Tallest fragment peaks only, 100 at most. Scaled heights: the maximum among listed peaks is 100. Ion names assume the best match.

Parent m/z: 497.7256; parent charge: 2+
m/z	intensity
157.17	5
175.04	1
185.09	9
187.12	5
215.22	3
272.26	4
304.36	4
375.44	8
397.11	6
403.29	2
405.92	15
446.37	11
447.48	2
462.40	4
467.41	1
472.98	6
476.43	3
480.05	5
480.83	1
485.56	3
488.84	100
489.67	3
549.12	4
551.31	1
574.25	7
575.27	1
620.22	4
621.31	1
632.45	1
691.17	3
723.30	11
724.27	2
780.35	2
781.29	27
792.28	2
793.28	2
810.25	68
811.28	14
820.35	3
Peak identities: 185.09 (b2), 272.26 (b3), 304.36 (y2), 405.92 (y7²⁺), 446.37 (y4), 447.48 (y4+i), 462.40 (y8²⁺), 488.84 (prec-H2O²⁺), 549.12 (b5), 574.25 (y5), 575.27 (y5+i), 620.22 (b6), 621.31 (b6+i), 691.17 (b7), 723.30 (y6), 724.27 (y6+i), 810.25 (y7), 811.28 (y7+i), 820.35 (b8)
Suggested sequence: ALSC[Methylthio]QAAER
Est. probability: 99%
Lower-ranked matches: none
Modified residues: methylthio (MMTS) blocking on C4
Elemental formula: C38H67N13O14S2
Monoisotopic mass: 993.4372 Da
Mass error: -0.5 ppm
Backbone bonds with an ion: 8 of 8
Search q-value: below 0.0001
Source protein: Galactokinase (BEMITA_LOCUS3574, A0A9P0A4B1)
Location: 169-177
Protein's organism: Bemisia tabaci
Precursor neutral mass: 993.437 Da
Residues the ladder does not order: none

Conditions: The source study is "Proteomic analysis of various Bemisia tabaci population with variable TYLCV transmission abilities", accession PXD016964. Sample species: Bemisia tabaci. Recorded for this sample: material: whole adult insects; medium: cotton seedlings. Enzyme: trypsin. Instrument: LTQ Orbitrap Velos. MS2 resolution: low (0.5 m/z tolerance).